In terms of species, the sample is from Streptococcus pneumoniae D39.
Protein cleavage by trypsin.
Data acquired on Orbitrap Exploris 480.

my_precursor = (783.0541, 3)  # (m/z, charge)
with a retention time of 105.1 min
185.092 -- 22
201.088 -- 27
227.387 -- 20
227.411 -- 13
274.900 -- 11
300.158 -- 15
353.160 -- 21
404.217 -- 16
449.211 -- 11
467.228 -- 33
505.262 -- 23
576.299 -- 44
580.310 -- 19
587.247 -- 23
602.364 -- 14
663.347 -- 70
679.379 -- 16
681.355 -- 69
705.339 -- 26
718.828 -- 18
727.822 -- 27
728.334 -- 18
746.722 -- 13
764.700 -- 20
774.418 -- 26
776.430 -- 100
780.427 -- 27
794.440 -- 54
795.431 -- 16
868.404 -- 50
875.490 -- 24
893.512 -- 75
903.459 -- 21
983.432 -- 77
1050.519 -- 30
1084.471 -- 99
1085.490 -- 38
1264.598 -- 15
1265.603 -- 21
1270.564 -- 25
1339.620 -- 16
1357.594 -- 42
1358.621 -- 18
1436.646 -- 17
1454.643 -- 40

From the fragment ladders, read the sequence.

The precursor m/z of 783.0541 at charge 3+ translates to a neutral mass of 2346.140 Da.

y-ion ladder, read starting at the C-terminus, from H2O plus a proton (19.018):
y 404.217: +385.199 = an unassigned stretch
y 505.262: +101.045 = T
y 576.299: +71.037 = A
y 705.339: +129.040 = E
y 868.404: +163.065 = Y
y 983.432: +115.028 = D
y 1084.471: +101.039 = T
y 1270.564: +186.093 = W
y 1357.594: +87.030 = S
y 1454.643: +97.049 = P
MH+ - last y ion: 892.50 = an unassigned stretch

Take a proton (1.007) as the start and read the b series from the N-terminus:
b 467.228: +466.221 = an unassigned stretch
b 580.310: +113.082 = L/I
b 681.355: +101.045 = T
b 794.440: +113.085 = L/I
b 893.512: +99.072 = V

From these steps alone: {466.221}LTLVPSWTDYEAT{385.199}. L stands for leucine or isoleucine, which have the same mass.

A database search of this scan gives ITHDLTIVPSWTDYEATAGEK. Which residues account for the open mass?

466.221 Da is ITHD, whose residues add up to 466.218.
385.199 Da is AGEK, whose residues add up to 385.196.
Its calculated mass is 2346.138 Da, and the precursor gives 2346.140.

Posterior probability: 99%
Annotation:
185.092 → int PS
201.088 → int EA
404.217 → y4
449.211 → b4-18
467.228 → b4
505.262 → y5
576.299 → y6
580.310 → b5
587.247 → int PSWTD
663.347 → b6-18
681.355 → b6
705.339 → y7
718.828 → y13-18(2+)
727.822 → y13(2+)
776.430 → b7-18
794.440 → b7
868.404 → y8
875.490 → b8-18
893.512 → b8
983.432 → y9
1084.471 → y10
1270.564 → y11
1357.594 → y12
1436.646 → y13-18
1454.643 → y13